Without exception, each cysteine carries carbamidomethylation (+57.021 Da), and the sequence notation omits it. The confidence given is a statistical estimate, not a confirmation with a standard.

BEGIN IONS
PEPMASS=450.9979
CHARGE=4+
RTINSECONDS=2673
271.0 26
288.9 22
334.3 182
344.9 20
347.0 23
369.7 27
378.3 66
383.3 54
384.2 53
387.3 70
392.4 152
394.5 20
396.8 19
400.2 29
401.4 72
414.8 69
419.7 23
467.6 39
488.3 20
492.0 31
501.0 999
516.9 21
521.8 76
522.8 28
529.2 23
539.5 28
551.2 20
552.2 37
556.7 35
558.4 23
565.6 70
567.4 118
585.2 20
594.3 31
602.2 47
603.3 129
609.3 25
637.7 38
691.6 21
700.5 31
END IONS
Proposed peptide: AKAIGSGSEPAKSELVKE
Chance of being right: 90%
Close rivals: -
Modifications: none
Formula: C77H133N21O28
Calculated mass: 1799.9629 Da
Precursor mass error: -0.2 ppm
Share of listed intensity explained: 53%
From protein: Probable proteasome subunit alpha type-5 (pup2, Q9UT97)
Protein positions: 168-185
Measured neutral mass: 1799.962 Da
Explained peaks: {"y9+++": 334.3, "b9-H2O++": 392.4, "y4": 488.3, "y9++": 501.0, "b7-H2O": 567.4, "b7": 585.2}

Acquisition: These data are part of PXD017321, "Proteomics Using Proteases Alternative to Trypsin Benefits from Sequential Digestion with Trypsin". This one is from Schizosaccharomyces pombe OY26. Conditions of this sample: strain: oy26; material: whole cell lysate; extract: in-gel digest with GluC. Digested with Glu-C. Acquisition details: instrument LTQ Orbitrap Elite, fragmentation CID. Fragment tolerance: 0.5 m/z.